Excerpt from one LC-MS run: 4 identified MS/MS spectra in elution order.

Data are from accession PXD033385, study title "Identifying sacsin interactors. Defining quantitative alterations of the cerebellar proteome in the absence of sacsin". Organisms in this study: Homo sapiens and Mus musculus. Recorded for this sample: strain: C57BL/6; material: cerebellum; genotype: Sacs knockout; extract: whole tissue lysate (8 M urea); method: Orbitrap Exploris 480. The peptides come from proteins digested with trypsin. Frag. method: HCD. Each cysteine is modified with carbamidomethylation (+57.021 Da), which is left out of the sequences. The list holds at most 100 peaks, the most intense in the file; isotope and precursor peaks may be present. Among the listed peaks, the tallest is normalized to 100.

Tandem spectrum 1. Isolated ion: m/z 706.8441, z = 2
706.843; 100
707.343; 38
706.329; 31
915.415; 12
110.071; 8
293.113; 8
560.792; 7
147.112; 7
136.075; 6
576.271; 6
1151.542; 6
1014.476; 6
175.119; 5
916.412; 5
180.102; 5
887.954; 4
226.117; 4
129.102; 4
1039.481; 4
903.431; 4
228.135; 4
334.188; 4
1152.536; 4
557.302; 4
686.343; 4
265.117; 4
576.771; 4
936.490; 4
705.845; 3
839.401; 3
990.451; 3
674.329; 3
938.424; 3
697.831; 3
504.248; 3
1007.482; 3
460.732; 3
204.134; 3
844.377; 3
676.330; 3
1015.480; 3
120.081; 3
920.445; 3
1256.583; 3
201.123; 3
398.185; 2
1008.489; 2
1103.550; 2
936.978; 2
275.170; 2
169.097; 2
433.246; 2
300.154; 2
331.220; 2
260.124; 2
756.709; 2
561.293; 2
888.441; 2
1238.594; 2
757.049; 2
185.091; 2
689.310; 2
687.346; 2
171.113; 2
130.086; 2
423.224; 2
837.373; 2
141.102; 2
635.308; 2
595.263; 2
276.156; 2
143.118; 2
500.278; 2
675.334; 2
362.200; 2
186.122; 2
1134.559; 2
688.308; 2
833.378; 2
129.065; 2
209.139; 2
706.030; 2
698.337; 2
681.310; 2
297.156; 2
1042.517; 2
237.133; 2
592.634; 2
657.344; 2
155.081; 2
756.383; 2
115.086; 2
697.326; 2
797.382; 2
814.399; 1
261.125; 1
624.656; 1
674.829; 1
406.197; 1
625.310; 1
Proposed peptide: YEISPEAYERR, almost certain
Formula: C62H93N17O21 | Theoretical neutral mass: 1411.6732 Da | Precursor error: +0.3 ppm | Intensity explained: 44% | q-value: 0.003 | Precursor neutral mass: 1411.674 Da
Explained peaks:
136.075: imm Y
175.119: y_1
265.117: a_2
293.113: b_2
331.220: y_2
406.197: b_3
460.732: y_7++
504.248: y_8++
560.792: y_9++
561.293: y_9++ iso1
625.310: y_10++
697.831: p-H2O++
698.337: p-H2O++ iso1
706.843: p++
707.343: p++ iso1
903.431: y_7-NH3
1007.482: y_8
1008.489: y_8 iso1
1103.550: y_9-NH3

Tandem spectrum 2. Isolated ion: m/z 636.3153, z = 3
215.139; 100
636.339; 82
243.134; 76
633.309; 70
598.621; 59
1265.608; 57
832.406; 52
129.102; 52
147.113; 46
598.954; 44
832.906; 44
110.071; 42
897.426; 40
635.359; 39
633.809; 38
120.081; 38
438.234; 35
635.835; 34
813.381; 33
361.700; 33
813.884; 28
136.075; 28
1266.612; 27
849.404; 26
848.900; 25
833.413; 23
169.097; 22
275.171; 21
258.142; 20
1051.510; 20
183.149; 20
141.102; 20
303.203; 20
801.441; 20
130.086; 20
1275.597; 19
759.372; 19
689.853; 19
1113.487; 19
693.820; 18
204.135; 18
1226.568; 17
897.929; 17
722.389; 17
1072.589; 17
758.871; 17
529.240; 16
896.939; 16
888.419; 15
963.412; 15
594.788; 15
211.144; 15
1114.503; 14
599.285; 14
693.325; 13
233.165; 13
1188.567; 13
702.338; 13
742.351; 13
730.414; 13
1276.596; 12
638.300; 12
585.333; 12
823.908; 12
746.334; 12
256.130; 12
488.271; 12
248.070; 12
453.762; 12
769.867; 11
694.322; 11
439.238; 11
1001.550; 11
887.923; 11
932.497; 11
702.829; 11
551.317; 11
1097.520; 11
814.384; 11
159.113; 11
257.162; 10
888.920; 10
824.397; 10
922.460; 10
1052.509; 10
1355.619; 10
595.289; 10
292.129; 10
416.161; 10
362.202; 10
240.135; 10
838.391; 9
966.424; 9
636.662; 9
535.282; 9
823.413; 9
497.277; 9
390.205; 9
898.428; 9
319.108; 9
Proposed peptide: LPASCLPASDSFRSDVGK, almost certain
Formula: C81H131N23O28S | Theoretical neutral mass: 1905.9255 Da | Precursor error: -0.7 ppm | Intensity explained: 41% | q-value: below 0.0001 | Precursor neutral mass: 1905.924 Da
Explained peaks:
120.081: imm F
129.102: y_1-H2O
130.086: y_1-NH3
147.113: y_1
183.149: a_2
204.135: y_2
211.144: b_2
256.130: internal-PAS
303.203: y_3
319.108: internal-ASC
416.161: internal-PASC
529.240: b_5
598.621: y_17+++
598.954: y_17+++ iso1
599.285: y_17+++ iso2
633.309: y_12++
633.809: y_12++ iso1
689.853: y_13++
693.325: b_13-NH3++
693.820: b_13-NH3++ iso1
694.322: b_13-NH3++ iso2
769.867: y_14++
813.381: y_15++
813.884: y_15++ iso1
814.384: y_15++ iso2
848.900: y_16++
849.404: y_16++ iso1
888.419: y_17-H2O++
888.920: y_17-H2O++ iso1
897.426: y_17++
897.929: y_17++ iso1
898.428: y_17++ iso2
1097.520: y_10
1265.608: y_12
1266.612: y_12 iso1
Looks chimeric with: IEFLQSHENQEIYQK (3+), giving b_2 243.134, y_2 275.171, b_3 390.205, y_3 438.234, y_4 551.317, y_7 922.460, y_8 1051.510, y_9 1188.567, y_10 1275.597, b_11 1355.619

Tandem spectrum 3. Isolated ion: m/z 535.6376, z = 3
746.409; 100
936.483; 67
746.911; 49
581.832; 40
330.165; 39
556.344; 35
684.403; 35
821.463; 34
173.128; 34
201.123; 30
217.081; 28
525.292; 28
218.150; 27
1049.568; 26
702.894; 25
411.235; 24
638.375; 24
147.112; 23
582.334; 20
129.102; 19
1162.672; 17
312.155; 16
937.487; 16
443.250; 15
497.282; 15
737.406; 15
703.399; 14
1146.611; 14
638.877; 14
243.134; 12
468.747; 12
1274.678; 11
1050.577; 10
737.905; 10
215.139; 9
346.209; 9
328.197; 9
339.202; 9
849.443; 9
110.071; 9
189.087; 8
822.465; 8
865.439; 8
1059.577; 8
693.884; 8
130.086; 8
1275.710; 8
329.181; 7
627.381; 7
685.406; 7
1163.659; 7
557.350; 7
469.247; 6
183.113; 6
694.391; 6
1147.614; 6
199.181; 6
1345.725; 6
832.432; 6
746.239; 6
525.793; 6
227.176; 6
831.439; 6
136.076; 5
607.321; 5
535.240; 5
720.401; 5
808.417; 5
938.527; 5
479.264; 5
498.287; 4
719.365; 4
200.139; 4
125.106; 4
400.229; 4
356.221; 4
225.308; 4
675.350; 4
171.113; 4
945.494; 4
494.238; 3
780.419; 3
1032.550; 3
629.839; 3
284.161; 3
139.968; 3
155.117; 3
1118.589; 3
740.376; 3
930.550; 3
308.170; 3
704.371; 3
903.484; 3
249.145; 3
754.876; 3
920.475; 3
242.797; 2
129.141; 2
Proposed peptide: ISEILLDHGAPIQAK, almost certain
Formula: C72H121N19O22 | Theoretical neutral mass: 1603.8934 Da | Precursor error: -1.5 ppm | Intensity explained: 76% | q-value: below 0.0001 | Precursor neutral mass: 1603.891 Da
Explained peaks:
110.071: imm H
129.102: y_1-H2O
130.086: y_1-NH3
147.112: y_1
173.128: a_2
183.113: b_2-H2O
189.087: internal-SE-CO
199.181: internal-IL-CO
200.139: y_2-H2O
201.123: b_2
215.139: internal-EI-CO
217.081: internal-SE
218.150: y_2
227.176: internal-IL
243.134: internal-EI
312.155: b_3-H2O
328.197: y_3-H2O
329.181: y_3-NH3
330.165: b_3
339.202: internal-PIQ
346.209: y_3
411.235: y_8++
443.250: b_4
468.747: y_9++
469.247: y_9++ iso1
479.264: internal-LLDH
581.832: y_11++
582.334: y_11++ iso1
627.381: y_6
638.375: y_12++
638.877: y_12++ iso1
684.403: y_7
685.406: y_7 iso1
693.884: y_13-H2O++
694.391: y_13-H2O++ iso1
702.894: y_13++
703.399: y_13++ iso1
737.406: y_14-H2O++
737.905: y_14-H2O++ iso1
746.409: y_14++
746.911: y_14++ iso1
821.463: y_8
822.465: y_8 iso1
903.484: b_8-H2O
936.483: y_9
937.487: y_9 iso1
1032.550: y_10-NH3
1049.568: b_10
1050.577: b_10 iso1
1146.611: b_11
1147.614: b_11 iso1

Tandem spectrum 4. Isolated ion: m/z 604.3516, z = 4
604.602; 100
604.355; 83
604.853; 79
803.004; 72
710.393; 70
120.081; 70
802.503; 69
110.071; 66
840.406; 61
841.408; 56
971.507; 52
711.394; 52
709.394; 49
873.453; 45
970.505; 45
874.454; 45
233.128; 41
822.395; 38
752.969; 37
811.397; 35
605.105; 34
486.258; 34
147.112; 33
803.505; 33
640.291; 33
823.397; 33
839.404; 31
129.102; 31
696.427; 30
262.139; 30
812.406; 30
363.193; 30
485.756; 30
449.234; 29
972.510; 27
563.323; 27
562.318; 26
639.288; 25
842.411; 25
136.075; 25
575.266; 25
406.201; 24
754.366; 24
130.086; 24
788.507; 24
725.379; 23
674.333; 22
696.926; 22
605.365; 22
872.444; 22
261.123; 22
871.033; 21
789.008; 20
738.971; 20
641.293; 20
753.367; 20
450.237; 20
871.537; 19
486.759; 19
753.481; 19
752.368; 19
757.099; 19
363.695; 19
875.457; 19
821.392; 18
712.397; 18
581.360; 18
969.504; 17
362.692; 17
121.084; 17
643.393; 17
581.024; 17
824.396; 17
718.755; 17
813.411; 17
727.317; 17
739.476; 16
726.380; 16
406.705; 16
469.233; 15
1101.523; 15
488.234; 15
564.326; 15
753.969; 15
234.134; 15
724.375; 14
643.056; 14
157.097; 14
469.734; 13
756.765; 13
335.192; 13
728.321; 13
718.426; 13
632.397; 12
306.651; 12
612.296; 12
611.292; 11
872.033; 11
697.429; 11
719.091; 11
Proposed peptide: GTGVVTRRPLILQLVHVSPEDK, highly likely
Formula: C107H184N32O31 | Theoretical neutral mass: 2413.3805 Da | Precursor error: -1.3 ppm | Intensity explained: 41% | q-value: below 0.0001 | Precursor neutral mass: 2413.377 Da
Explained peaks:
110.071: imm H
129.102: y_1-H2O
130.086: y_1-NH3
147.112: y_1
262.139: y_2
406.201: y_7++
406.705: y_7++ iso1
488.234: y_4
575.266: y_5
581.024: b_16+++
581.360: b_16+++ iso1
604.355: p++++
604.602: p++++ iso1
604.853: p++++ iso2
605.105: p++++ iso3
632.397: b_12++
643.056: b_18+++
643.393: b_18+++ iso1
674.333: y_6
696.427: b_13++
696.926: b_13++ iso1
697.429: b_13++ iso2
718.426: b_20+++
718.755: b_20+++ iso1
719.091: b_20+++ iso2
752.969: b_14++
756.765: b_21+++
757.099: b_21+++ iso1
802.503: b_15++
803.004: b_15++ iso1
803.505: b_15++ iso2
811.397: y_7
812.406: y_7 iso1
813.411: y_7 iso2
871.033: b_16++
871.537: b_16++ iso1
872.033: b_16++ iso2
Looks chimeric with: FDRGYISPYFINTSK (3+), giving y_3 335.192, y_4 449.234, y_5 562.318, b_5 639.288, b_6 752.368, b_7 839.404, y_7 872.444, y_8 969.504